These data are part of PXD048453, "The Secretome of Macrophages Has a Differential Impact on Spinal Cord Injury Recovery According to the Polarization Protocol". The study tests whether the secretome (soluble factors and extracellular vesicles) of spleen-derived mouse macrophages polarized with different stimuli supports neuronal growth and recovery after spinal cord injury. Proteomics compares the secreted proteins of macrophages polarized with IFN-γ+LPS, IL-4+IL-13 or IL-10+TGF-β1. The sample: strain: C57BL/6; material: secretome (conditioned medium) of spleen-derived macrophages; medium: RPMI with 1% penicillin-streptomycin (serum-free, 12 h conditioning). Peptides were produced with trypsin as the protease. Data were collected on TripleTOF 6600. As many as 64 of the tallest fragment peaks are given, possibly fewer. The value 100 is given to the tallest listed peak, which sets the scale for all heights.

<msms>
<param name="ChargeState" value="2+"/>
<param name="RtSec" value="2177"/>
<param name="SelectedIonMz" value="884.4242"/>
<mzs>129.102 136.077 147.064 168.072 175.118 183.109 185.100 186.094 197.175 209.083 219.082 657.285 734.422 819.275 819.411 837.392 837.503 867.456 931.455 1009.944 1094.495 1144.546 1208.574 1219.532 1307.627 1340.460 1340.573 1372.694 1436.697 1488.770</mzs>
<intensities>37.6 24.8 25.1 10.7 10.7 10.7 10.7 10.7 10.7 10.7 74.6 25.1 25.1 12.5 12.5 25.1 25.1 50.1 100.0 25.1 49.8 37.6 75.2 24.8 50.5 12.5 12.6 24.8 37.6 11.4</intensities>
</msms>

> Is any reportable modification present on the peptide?
Yes, the following: oxidation on M9.

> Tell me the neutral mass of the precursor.
1766.834 Da, found by subtracting 1.00728 from the m/z and multiplying the difference by 2.

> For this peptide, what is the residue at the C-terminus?
Arginine, i.e. R.

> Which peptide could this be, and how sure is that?
SMLEVNYPM[+15.9949]ENGIVR, secure

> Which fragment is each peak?
136.077: imm Y, 175.118: y1, 219.082: b2, 657.285: b6-NH3, 837.392: b7, 867.456: y8-CH4SO, 931.455: y8, 1094.495: y9, 1208.574: y10, 1307.627: y11, 1372.694: y12-CH4SO, 1436.697: y12

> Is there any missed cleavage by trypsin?
None were missed.

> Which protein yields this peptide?
Actin-related protein 2 (Actr2, P61161), residues 66 to 80 (not unique: other genes encoding it, 1).

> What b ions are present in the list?
b2 and b7.